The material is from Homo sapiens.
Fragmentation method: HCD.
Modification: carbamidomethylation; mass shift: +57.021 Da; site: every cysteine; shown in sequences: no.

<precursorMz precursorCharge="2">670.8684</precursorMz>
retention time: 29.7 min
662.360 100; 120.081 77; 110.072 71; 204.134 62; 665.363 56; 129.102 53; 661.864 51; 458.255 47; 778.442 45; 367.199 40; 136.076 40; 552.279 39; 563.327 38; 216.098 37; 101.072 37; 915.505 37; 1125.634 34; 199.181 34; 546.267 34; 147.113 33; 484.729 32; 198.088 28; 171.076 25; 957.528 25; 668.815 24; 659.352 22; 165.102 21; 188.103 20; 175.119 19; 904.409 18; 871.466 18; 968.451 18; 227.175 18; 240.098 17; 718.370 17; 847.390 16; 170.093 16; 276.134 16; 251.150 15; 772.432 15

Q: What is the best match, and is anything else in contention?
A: QSPLHILGQYGK
Conf.: very high

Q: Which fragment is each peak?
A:
a1	101.072
immonium H	110.072
y1-H2O	129.102
immonium Y	136.076
y1	147.113
a2	188.103
b2-H2O	198.088
int(IL-CO)	199.181
y2	204.134
b2	216.098
int(IL)	227.175
int(LH)	251.150
y3	367.199
y8^2+	458.255
b5-NH3	546.267
y5	552.279
y10^2+	563.327
b6-NH3	659.352
precursor-H2O^2+	661.864
precursor-NH3^2+	662.360
y6	665.363
b7-NH3	772.432
y7	778.442
y8	915.505
b9-NH3	957.528
y10	1125.634

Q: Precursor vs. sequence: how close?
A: The expected m/z is 670.8697, making the error -1.9 ppm.

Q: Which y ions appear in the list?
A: y1, y2, y3, y5, y6, y7, y8 and y10.

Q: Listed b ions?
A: b2.